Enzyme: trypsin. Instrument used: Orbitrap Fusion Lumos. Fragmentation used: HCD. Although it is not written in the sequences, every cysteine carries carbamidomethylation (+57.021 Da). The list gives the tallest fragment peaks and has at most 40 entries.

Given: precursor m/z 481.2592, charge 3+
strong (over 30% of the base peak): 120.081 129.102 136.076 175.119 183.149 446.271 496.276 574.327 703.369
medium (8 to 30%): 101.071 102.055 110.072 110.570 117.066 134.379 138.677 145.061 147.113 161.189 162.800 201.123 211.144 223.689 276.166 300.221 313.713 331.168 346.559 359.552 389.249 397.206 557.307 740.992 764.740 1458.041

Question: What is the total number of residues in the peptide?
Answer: Residue count: 14.

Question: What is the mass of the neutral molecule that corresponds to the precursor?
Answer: 1440.756 Da, found by subtracting 1.00728 from the m/z and multiplying the difference by 3.

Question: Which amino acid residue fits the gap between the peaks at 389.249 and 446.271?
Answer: The peaks are 57.022 apart, matching glycine (G) with residue mass 57.021.

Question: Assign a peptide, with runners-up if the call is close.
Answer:
1. GSPLGEVVEQGLTR (prob. 99%)

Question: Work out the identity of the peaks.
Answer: 175.119 -> y1, 276.166 -> y2, 389.249 -> y3, 446.271 -> y4, 574.327 -> y5, 703.369 -> y6, 145.061 -> b2, 557.307 -> y5-NH3, 117.066 -> a2, 397.206 -> int. PLGE, 496.276 -> int. PLGEV, 101.071 -> immonium Q, 102.055 -> immonium E